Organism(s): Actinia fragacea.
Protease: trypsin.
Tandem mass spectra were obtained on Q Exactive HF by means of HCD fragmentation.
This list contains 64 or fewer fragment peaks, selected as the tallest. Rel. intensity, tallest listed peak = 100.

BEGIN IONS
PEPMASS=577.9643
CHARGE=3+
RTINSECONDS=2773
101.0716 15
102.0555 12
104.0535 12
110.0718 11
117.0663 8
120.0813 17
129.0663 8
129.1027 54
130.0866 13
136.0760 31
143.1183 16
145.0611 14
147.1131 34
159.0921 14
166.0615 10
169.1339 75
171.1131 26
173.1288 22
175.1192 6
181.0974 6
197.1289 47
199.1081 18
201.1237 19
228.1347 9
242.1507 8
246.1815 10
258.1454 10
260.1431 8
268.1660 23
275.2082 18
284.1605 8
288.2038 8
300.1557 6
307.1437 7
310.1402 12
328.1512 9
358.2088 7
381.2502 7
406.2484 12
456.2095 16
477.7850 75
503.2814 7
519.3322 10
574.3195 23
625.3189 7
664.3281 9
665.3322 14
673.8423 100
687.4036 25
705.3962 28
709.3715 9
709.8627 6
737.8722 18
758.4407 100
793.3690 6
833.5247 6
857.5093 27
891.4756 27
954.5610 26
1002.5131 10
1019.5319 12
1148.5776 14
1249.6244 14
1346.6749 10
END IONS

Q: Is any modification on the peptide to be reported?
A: No.

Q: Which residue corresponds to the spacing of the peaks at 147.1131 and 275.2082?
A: Taking the difference yields 128.0951, in agreement with lysine (K), residue mass 128.0950.

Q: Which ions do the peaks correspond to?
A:
147.1131 y1 +K
275.2082 y2 +K
406.2484 y3 +M
519.3322 y4 +I
705.3962 y6 +GE
891.4756 y7 +W
1019.5319 y8 +Q
1148.5776 y9 +E
1249.6244 y10 +T
625.3189 y10++
1346.6749 y11 +P
673.8423 y11++
737.8722 y13++ +GA
145.0611 b2 +SG
258.1454 b3 +I
129.1027 y1-H2O
130.0866 y1-NH3
1002.5131 y8-NH3
665.3322 y11-NH3++
117.0663 a2
228.1347 int(GIG)
242.1507 int(IGA)
300.1557 int(GEI)
310.1402 int(PTE-H2O)
328.1512 int(PTE)
456.2095 int(PTEQ)
101.0716 immonium Q
102.0555 immonium E
104.0535 immonium M
159.0921 immonium W

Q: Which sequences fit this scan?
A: SGIGAPTEQWGEIMKK
Confidence: 99%
Likely co-fragmented peptide: LSPVALAQEVK (2+, m/z 577.84): b2 201.1237, y2 246.1815, y4 503.2814, y5 574.3195, y6 687.4036, y7 758.4407, y8 857.5093, y9 954.5610